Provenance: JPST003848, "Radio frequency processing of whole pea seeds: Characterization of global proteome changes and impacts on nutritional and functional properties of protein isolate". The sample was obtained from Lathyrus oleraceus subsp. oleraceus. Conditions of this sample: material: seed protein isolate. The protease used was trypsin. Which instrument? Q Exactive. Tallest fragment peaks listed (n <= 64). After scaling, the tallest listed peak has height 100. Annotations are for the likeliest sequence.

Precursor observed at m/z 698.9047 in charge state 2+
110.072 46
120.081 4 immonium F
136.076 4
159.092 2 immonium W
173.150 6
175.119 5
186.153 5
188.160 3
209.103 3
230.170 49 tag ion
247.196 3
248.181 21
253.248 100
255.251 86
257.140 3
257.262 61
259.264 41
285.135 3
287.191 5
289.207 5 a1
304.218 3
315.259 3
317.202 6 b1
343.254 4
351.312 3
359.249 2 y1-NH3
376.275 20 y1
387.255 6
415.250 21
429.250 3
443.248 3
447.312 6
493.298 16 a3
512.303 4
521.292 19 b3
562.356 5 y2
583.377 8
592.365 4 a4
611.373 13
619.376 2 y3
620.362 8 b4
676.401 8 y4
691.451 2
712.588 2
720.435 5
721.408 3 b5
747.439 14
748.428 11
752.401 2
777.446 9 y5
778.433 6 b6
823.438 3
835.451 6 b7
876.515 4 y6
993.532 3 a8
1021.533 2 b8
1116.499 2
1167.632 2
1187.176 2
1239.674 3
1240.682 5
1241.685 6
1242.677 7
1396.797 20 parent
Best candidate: (+229.16)-SGFVTGGWK(+229.16)
Certainty: almost certain, 99%
Mods: a TMT 6/10/11-plex tag on the N-terminus and a TMT 6/10/11-plex tag on K9 | Monoisotopic mass: 1395.7916 Da | Explained intensity: 27% | Observed mass: 1395.795 Da